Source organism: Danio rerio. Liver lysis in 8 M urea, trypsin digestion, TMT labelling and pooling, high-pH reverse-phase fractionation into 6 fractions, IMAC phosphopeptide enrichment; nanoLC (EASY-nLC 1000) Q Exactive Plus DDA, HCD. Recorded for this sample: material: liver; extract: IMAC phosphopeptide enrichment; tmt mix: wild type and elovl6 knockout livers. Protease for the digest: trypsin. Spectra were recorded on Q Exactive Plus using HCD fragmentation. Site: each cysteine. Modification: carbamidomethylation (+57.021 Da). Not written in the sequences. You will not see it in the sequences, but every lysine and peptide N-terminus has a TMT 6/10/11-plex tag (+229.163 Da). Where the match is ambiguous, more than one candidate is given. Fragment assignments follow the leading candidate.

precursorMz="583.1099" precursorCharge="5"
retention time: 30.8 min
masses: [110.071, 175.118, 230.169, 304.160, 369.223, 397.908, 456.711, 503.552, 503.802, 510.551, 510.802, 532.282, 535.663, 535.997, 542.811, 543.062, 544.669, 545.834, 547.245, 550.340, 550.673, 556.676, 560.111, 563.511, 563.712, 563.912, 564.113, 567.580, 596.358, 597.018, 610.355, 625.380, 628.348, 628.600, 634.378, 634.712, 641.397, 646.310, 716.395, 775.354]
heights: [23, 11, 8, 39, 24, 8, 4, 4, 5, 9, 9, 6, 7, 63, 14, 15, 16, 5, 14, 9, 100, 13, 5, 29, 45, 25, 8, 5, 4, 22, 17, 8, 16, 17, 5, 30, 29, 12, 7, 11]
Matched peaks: immonium H 110.07 | y1 175.12 | whole tag 230.17 | y2 304.16 | y8^2 456.71 | y12^3 532.28 | b6-H3PO4^2 545.83 | y5 547.25 | precursor-H3PO4^5 563.51 | precursor-H3PO4^5+i 563.71 | precursor-H3PO4^5+2i 563.91 | precursor-H3PO4^5+3i 564.11 | b7-H3PO4^2 610.36 | y6 646.31 | b9-H3PO4^2 716.40 | y7 775.35
Candidates:
1. KVTS(+79.97)FSEPDKIHEVGADER | low, 40%
2. KVTSFS(+79.97)EPDKIHEVGADER | very low, 35%
3. KVT(+79.97)SFSEPDKIHEVGADER | very low, 20%
Precursor neutral mass: 2910.513 Da